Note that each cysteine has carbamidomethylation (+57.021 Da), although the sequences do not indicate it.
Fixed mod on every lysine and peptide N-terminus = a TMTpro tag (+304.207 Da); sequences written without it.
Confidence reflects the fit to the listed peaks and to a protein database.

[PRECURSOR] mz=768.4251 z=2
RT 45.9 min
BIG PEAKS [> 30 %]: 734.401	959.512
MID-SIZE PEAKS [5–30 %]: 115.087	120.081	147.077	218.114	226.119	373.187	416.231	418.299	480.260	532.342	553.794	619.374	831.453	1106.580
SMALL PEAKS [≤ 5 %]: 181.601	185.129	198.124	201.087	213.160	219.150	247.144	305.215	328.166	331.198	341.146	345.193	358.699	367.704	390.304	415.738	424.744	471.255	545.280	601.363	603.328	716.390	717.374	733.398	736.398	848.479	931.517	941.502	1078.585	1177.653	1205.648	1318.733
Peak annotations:
120.08 immonium F
147.08 y1
185.13 LA internal
198.12 PQ-28 internal
201.09 y2-17
213.16 VL internal
218.11 y2
219.15 FV-28 internal
226.12 PQ internal
247.14 FV internal
305.22 intact tag
331.20 y3
341.15 DPQ internal
373.19 PQF internal
390.30 a1
418.30 b1
532.34 b2
601.36 b3-18
619.37 b3
716.39 b4-18
717.37 b4-17
734.40 b4
831.45 b5
931.52 a6
941.50 b6-18
959.51 b6
1078.59 a7
1106.58 b7
1177.65 a8
1205.65 b8
1318.73 b9
Leading candidate: LNSDPQFVLAQ
Chance of being right: 99%
Not ruled out: none found
Mods: only the fixed ones; Cleavages seen: 10 of 10; Protein: Bleomycin hydrolase (Blmh, Q8R016); Protein positions: 18-28; Termini: one end was not made by the enzyme

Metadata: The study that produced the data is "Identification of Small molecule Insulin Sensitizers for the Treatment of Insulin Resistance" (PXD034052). Organism: Mus musculus. Sample details: multiplex: pooled TMTpro-16plex channels of mixed experimental conditions. Protein cleavage by trypsin. Instrument = Orbitrap Eclipse; fragmentation = HCD.